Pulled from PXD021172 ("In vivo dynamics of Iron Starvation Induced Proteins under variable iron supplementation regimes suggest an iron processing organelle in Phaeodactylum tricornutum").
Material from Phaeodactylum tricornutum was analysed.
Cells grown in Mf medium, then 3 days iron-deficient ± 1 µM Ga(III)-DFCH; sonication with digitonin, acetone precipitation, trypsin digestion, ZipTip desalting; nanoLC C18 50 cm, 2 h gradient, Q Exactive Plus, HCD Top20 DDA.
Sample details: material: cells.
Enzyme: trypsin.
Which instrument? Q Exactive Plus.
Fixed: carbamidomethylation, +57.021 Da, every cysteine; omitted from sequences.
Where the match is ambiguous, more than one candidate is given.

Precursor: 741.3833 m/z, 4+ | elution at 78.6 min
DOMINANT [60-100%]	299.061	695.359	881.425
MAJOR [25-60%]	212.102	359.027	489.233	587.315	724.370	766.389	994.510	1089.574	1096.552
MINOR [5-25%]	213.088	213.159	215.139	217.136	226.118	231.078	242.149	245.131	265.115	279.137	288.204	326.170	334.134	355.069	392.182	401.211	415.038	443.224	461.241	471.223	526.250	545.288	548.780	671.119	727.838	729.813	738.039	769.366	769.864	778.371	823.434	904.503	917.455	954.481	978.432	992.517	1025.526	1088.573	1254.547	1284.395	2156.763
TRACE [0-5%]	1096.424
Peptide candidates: {"VIPNLDVFRPADAEETVAAMVHSVTH[Oxidation]K": "40%"}
Assignments: b2 (213.159); internal VAA (242.149); y3 (401.211); y10++ (548.780); y5 (587.315); y6 (724.370); y20+++ (738.039); y14-NH3++ (769.366); y14-NH3++ isotope (769.864); y7 (823.434); y25+++ (917.455); y8 (954.481); y9 (1025.526); y10 (1096.552)